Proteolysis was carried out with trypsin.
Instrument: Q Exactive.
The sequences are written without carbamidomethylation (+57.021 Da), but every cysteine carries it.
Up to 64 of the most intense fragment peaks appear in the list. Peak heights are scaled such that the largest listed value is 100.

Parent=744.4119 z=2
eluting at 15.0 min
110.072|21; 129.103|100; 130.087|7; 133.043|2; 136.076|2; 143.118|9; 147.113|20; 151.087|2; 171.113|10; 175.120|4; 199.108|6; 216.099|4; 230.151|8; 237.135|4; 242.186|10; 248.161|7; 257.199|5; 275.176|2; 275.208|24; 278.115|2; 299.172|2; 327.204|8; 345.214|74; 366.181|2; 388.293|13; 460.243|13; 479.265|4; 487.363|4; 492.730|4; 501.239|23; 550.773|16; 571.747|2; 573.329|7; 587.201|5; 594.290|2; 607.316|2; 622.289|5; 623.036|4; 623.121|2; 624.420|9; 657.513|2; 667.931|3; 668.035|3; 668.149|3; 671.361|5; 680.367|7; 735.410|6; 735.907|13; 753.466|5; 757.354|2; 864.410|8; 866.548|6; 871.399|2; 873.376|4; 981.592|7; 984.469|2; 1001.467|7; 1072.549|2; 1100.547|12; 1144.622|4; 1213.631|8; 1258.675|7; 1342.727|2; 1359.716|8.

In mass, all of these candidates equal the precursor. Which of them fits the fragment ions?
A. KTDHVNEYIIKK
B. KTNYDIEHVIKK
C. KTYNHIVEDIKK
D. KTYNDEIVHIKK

B; KTNYDIEHVIKK.

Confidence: near certain, 99%
Ions assigned: y(1) 147.11, y(2) 275.21, y(3) 388.29, y(4) 487.36, y(5) 624.42, y(6) 753.47, y(7) 866.55, y(8) 981.59, y(9) 1144.62, y(10) 1258.68, y(11) 1359.72, y(11)²⁺ 680.37, b(2) 230.15, b(5) 622.29, b(7) 864.41, b(8) 1001.47, b(8)²⁺ 501.24, b(9) 1100.55, b(9)²⁺ 550.77, b(10) 1213.63, b(10)²⁺ 607.32, b(11)²⁺ 671.36, y(1)-H2O 129.10, y(1)-NH3 130.09, y(2)-H2O 257.20, b(8)-NH3²⁺ 492.73, a(5) 594.29, a(9) 1072.55, precursor-H2O²⁺ 735.41, precursor-NH3²⁺ 735.91, internal TN 216.10, internal HV 237.14, internal IK 242.19, internal NY 278.12, internal EHV 366.18, internal IEHV 479.27, imm H 110.07, imm Y 136.08